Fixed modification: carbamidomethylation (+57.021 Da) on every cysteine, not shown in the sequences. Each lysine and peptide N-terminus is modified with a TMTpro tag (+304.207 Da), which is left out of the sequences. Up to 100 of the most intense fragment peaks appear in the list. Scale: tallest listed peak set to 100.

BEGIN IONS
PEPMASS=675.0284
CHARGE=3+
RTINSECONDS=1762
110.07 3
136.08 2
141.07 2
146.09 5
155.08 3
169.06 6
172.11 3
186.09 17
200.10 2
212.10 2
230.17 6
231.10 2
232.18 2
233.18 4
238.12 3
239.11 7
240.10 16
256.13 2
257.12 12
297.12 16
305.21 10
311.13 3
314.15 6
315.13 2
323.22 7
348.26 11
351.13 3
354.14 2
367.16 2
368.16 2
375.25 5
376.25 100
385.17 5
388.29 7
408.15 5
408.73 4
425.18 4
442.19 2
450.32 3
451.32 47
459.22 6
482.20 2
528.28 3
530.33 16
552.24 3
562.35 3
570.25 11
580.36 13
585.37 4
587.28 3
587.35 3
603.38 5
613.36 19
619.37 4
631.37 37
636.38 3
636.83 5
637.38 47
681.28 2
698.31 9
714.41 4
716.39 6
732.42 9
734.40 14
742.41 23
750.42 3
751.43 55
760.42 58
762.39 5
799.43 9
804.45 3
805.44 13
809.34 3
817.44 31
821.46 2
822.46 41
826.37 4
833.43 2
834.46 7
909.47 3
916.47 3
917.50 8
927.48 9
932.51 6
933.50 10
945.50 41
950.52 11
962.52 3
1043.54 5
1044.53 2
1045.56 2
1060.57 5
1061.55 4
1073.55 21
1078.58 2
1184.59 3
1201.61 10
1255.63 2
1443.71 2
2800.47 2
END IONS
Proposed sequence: APGTEGQQQANGEK
Posterior probability: 0.99
Mods: only the fixed ones | Monoisotopic mass: 2022.0627 Da | Mass error: +0.3 ppm | Matched intensity: 80% | Cleavages seen: 12 of 13 | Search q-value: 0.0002 | Protein: Protein lifeguard 2 (Faim2, O88407) | Residues: 12-25 | Taxon: Rattus norvegicus | Order not shown by the fragments: P2-G3
What each peak is: PG internal at 155.08; QA-CO internal at 172.11; GQ internal at 186.09; QA internal at 200.10; TE internal at 231.10; PGT-H2O internal at 238.12; PGT internal at 256.13; QQ internal at 257.12; EGQ-H2O internal at 297.12; intact tag at 305.21; GQQ internal at 314.15; EGQ internal at 315.13; a(1) at 348.26; b(1) at 376.25; PGTE internal at 385.17; PGTEG internal at 442.19; y(1) at 451.32; b(3) at 530.33; y(2)-H2O at 562.35; PGTEGQ internal at 570.25; y(2) at 580.36; a(4) at 603.38; b(4)-H2O at 613.36; y(3)-H2O at 619.37; b(4) at 631.37; y(3) at 637.38; a(5) at 732.42; y(4)-NH3 at 734.40; b(5)-H2O at 742.41; y(4) at 751.43; b(5) at 760.42; b(6)-H2O at 799.43; y(5)-H2O at 804.45; y(5)-NH3 at 805.44; b(6) at 817.44; y(5) at 822.46; a(7) at 917.50; b(7)-H2O at 927.48; y(6)-H2O at 932.51; y(6)-NH3 at 933.50; b(7) at 945.50; y(6) at 950.52; a(8) at 1045.56; y(7)-H2O at 1060.57; y(7)-NH3 at 1061.55; b(8) at 1073.55; y(7) at 1078.58; b(9)-NH3 at 1184.59; b(9) at 1201.61; b(10)-NH3 at 1255.63; b(12) at 1443.71

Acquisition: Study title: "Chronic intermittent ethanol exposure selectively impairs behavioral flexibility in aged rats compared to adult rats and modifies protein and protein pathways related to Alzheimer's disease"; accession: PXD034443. Source species: Rattus norvegicus. Proteins were digested with trypsin. Data acquired on Q Exactive HF.